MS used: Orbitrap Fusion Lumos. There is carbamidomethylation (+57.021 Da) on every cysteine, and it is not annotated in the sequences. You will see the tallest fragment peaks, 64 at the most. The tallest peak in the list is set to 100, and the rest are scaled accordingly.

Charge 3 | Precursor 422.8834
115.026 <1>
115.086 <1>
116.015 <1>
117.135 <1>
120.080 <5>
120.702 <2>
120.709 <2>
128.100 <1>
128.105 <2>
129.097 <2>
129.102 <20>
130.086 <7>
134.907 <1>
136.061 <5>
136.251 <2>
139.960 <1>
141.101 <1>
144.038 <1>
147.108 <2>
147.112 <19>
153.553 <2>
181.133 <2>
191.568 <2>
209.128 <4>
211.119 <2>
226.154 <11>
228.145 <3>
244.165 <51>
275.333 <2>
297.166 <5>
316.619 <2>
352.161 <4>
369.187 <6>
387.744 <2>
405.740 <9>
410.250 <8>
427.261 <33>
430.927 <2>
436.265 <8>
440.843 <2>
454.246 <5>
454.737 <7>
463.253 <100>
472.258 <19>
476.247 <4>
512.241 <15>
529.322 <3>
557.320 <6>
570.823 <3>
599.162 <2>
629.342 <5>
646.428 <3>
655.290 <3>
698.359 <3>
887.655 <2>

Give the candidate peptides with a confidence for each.
1) RAS[+79.9663]LFPRDPK	secure, 99%

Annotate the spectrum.
* 463.253 = b8-H3PO4++
* 244.165 = y2+
* 129.102 = y1-H2O+
* 147.112 = y1+
* 512.241 = b8++
* 226.154 = y2-H2O+
* 405.740 = b7-H3PO4++
* 410.250 = b4-H3PO4+
* 130.086 = y1-NH3+
* 557.320 = b5-H3PO4+
* 369.187 = PRD internal
* 120.080 = immonium F
* 297.166 = b3-H3PO4+
* 228.145 = b2+
* 655.290 = b5+
* 211.119 = b2-NH3+